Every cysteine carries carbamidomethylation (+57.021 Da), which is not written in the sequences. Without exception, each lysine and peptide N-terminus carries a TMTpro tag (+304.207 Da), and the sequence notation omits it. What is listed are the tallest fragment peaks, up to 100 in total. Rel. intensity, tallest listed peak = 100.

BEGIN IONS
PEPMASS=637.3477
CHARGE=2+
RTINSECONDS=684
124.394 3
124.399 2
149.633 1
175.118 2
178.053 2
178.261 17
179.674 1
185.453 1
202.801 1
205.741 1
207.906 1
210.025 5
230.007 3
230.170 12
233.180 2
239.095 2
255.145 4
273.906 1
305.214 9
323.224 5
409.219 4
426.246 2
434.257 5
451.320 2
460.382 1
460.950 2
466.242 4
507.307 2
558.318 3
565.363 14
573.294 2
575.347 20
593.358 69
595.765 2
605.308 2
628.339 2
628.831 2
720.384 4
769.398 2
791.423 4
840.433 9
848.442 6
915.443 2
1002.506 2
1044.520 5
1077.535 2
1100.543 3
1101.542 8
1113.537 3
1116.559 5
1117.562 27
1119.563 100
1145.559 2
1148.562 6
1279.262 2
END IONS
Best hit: Q[Deamidated]ASQAGPGPR - very likely, 90%
Formula: C47[13C]7H89N15[15N]2O18
Matched intensity: 15%
Backbone bonds with an ion: 7 of 9
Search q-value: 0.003
Protein's organism: Mus musculus
Stretches of unproven order: S3-Q4, P7-G8
Assigned peaks: y1 175.118, y2-NH3 255.145, intact tag 305.214, y4-NH3 409.219, y4 426.246, b1 434.257, y5-NH3 466.242, prec-H2O++ 628.339, prec-NH3++ 628.831, b4 720.384, y8 769.398, b5 791.423, y9 840.433, b6 848.442, b8 1002.506

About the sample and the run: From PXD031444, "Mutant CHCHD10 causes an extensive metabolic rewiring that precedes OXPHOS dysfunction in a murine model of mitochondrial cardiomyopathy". Sample: Mus musculus. The proteins were cleaved with trypsin. Fragmentation by HCD; spectra measured on Orbitrap Fusion Lumos.